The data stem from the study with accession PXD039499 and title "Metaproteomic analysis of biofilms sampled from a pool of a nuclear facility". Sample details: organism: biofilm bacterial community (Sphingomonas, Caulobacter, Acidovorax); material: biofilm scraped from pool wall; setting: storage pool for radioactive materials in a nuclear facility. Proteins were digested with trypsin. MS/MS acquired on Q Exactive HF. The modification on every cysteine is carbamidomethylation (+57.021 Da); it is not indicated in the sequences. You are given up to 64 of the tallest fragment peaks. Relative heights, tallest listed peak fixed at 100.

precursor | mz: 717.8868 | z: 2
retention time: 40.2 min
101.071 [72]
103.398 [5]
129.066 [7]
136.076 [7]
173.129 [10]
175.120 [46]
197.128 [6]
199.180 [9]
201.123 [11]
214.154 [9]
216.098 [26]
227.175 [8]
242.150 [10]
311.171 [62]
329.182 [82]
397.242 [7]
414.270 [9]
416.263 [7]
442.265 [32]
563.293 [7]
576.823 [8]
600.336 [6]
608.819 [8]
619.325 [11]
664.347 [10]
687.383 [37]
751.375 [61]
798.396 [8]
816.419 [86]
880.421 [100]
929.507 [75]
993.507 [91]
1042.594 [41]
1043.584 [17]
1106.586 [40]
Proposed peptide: LSQLLESTM(+15.99)QIR
Reliability: 99%
Elemental formula: C60H107N17O21S
Monoisotopic mass: 1433.7548 Da
Bond coverage: 9 of 11
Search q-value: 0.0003
Measured neutral mass: 1433.759 Da
Residues whose order the peaks leave open: L1-S2, Q10-I11
Interpreted peaks: y_1 at 175.12; y_3 at 416.26; y_4 at 563.29; y_5 at 664.35; y_6 at 751.38; y_7 at 880.42; y_8 at 993.51; y_9 at 1106.59; b_2 at 201.12; b_3 at 329.18; b_4 at 442.27; y_6-CH4SO at 687.38; y_7-CH4SO at 816.42; y_8-CH4SO at 929.51; y_9-CH4SO at 1042.59; y_10-H2O^2 at 608.82; b_3-H2O at 311.17; a_2 at 173.13; a_4 at 414.27; int LL-CO at 199.18; int QL-CO at 214.15; int SQ at 216.10; int LL at 227.18; int QL at 242.15; Q immonium at 101.07